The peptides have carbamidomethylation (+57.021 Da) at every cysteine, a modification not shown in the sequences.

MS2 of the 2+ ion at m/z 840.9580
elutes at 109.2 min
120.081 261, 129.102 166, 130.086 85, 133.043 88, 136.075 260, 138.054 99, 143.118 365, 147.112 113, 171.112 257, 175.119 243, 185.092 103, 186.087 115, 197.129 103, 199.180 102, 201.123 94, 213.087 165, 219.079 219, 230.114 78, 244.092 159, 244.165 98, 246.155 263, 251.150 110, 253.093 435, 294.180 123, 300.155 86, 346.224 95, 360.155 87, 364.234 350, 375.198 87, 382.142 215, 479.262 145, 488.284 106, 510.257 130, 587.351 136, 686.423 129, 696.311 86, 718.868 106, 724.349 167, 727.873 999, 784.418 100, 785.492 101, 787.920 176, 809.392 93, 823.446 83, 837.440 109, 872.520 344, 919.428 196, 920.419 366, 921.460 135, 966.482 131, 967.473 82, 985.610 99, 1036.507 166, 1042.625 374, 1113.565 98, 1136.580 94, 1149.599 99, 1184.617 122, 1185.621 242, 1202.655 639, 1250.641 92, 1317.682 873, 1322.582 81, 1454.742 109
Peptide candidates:
1) LLHDCGLSVVVLEAR (confident, 99%)
Mods: only the fixed ones
Calculated mass: 1679.9029 Da
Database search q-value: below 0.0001
Neutral mass: 1679.901 Da
Order not shown by the fragments: none
What each peak is:
- 133.043: imm. C(cam)
- 143.118: internal GL-28
- 171.112: internal GL
- 175.119: y1
- 199.180: a2
- 201.123: internal LS
- 246.155: y2
- 251.150: internal LH
- 253.093: internal HD
- 346.224: b3-18
- 364.234: b3
- 375.198: y3
- 479.262: b4
- 488.284: y4
- 587.351: y5
- 686.423: y6
- 696.311: b6
- 718.868: y13-18^2
- 727.873: y13^2
- 784.418: y14^2
- 785.492: y7
- 809.392: b7
- 872.520: y8
- 985.610: y9
- 1042.625: y10
- 1185.621: y11-17
- 1202.655: y11
- 1317.682: y12
- 1454.742: y13

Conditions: The sample originates from Mus musculus. The peptides result from digestion with trypsin. Fragmentation: HCD; instrument: Q Exactive Plus.